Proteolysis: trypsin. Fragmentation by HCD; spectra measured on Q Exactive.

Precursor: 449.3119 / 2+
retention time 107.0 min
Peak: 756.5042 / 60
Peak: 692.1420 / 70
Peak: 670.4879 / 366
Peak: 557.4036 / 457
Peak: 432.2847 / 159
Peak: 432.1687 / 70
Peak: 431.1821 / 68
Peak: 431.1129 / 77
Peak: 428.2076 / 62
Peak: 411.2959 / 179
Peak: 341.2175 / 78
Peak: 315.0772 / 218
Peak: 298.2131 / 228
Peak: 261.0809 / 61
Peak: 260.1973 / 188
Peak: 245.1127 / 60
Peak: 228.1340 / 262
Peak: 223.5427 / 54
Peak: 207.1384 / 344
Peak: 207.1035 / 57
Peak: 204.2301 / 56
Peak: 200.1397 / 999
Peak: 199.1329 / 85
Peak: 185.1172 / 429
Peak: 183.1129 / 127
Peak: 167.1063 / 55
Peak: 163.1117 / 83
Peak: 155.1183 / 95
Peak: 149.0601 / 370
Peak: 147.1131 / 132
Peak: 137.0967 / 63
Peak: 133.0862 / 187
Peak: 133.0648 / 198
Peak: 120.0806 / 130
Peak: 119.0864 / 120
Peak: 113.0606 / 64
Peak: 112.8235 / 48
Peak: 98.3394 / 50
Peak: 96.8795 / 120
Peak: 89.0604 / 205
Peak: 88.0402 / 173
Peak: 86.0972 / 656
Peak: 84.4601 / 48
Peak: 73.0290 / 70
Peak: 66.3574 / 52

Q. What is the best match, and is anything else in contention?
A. {"NLIALILK": "very likely, 90%"}

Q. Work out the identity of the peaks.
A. {"y1 +K": 147.1131, "y2 +L": 260.1973, "y5 +ALI": 557.4036, "y6 +I": 670.4879, "b2 +NL": 228.1340, "b3 +I": 341.2175, "a2": 200.1397, "int(LIA)": 298.2131, "int(LIAL)": 411.2959, "Imm-L/I": 86.0972}

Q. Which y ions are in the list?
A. y1, y2, y5 and y6.

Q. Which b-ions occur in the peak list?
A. b2 and b3.

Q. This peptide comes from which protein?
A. Importin alpha re-exporter (CSE1, P33307), residues 552 to 559.